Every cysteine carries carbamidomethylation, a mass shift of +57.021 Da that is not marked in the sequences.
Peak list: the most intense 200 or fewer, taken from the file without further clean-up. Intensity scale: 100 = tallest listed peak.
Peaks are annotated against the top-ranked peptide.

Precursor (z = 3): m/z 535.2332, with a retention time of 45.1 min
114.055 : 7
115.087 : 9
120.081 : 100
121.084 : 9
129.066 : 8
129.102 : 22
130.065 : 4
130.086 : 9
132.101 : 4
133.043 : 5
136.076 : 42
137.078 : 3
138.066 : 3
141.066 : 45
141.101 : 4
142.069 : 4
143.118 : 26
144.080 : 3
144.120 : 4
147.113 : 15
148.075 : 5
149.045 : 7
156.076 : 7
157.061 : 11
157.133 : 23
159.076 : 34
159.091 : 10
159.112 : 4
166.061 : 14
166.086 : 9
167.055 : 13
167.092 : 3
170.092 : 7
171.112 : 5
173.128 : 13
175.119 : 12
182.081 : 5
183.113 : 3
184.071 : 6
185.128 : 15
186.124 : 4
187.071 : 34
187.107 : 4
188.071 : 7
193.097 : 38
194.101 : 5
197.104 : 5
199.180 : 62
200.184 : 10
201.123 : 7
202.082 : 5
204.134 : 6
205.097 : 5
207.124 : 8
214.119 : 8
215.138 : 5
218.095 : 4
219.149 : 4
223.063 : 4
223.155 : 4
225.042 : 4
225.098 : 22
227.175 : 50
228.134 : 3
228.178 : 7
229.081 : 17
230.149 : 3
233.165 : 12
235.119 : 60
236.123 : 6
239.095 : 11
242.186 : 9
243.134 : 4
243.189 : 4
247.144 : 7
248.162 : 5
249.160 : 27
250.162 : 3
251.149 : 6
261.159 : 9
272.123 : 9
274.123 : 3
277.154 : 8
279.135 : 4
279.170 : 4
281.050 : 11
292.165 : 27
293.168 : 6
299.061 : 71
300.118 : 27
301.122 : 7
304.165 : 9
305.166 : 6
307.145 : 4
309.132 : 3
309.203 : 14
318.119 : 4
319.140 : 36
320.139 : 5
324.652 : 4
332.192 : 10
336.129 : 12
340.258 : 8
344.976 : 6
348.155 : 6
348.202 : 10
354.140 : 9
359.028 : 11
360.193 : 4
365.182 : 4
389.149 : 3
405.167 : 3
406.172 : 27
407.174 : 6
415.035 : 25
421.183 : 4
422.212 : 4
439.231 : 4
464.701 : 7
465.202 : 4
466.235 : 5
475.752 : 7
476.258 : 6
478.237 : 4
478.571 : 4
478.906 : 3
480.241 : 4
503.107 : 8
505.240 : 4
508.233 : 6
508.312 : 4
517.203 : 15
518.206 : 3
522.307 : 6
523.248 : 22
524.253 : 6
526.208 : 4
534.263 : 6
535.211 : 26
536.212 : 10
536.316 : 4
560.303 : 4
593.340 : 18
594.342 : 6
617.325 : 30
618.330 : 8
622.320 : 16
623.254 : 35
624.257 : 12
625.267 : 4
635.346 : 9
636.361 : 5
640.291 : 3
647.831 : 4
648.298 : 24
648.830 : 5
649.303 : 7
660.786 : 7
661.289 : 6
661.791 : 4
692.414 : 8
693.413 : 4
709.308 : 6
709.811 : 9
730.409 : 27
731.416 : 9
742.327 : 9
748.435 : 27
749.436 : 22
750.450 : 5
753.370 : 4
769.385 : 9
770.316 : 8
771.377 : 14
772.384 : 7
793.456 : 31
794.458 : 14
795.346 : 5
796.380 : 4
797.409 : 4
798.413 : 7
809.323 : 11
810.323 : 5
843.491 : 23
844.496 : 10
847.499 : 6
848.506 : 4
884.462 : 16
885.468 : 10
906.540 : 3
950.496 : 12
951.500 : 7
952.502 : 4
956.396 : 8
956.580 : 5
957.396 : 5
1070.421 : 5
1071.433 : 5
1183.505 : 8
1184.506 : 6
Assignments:
immonium F	120.081
immonium F M+1	121.084
immonium C(cam)	133.043
immonium Y	136.076
immonium Y M+1	137.078
a2	159.076
y1	182.081
b2	187.071
y2	319.140
y5 2+	324.652
internal ESH-H2O	336.129
internal PHL	348.202
internal ESH	354.140
internal LCD	389.149
b7 2+	405.167
y3	406.172
y3 M+1	407.174
b4	421.183
internal PHLC	508.233
y4-H2O	517.203
y4-H2O M+1	518.206
internal HLCD	526.208
y5	648.298
y5 M+1	649.303
y10 2+	660.786
y10 2+ M+1	661.289
y10 2+ M+2	661.791
y11 2+	709.308
y11 2+ M+1	709.811
b7	809.323
b7 M+1	810.323
b8	956.396
b8 M+1	957.396
y8	1070.421
y8 M+1	1071.433
y9	1183.505
y9 M+1	1184.506
Proposed sequence: ADPHLCDFLESHY - 95%
Modified residues: only the fixed ones; Chemical formula: C71H98N18O23S; Calculated monoisotopic mass: 1602.6773 Da; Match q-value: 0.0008; Order not shown by the fragments: A1-D2, C6-D7, L9-E10

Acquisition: The digest was prepared with trypsin. The experiment used HCD for fragmentation.